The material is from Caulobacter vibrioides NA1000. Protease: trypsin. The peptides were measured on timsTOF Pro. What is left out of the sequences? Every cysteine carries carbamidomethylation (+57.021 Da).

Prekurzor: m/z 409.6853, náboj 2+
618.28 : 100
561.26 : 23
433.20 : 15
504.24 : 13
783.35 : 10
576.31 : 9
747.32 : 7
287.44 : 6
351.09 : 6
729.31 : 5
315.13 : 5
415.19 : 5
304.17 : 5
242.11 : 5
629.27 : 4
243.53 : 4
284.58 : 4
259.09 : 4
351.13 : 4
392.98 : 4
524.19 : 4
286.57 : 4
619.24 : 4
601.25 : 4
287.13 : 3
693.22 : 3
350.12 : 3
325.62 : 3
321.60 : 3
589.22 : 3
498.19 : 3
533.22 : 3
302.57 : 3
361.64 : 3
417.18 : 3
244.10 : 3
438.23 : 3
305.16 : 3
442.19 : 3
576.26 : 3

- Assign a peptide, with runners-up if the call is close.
  AEGGAEER
Posterior probability: 99%

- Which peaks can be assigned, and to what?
  259.09 internal EE; 287.13 y2-NH3; 315.13 b4; 415.19 y3-H2O; 433.20 y3; 504.24 y4; 561.26 y5; 601.25 y6-NH3; 618.28 y6; 729.31 y7-H2O; 747.32 y7

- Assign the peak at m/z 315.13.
  m/z 315.13 is labelled b4, which refers to the first 4 residues (AEGG), charge 1+.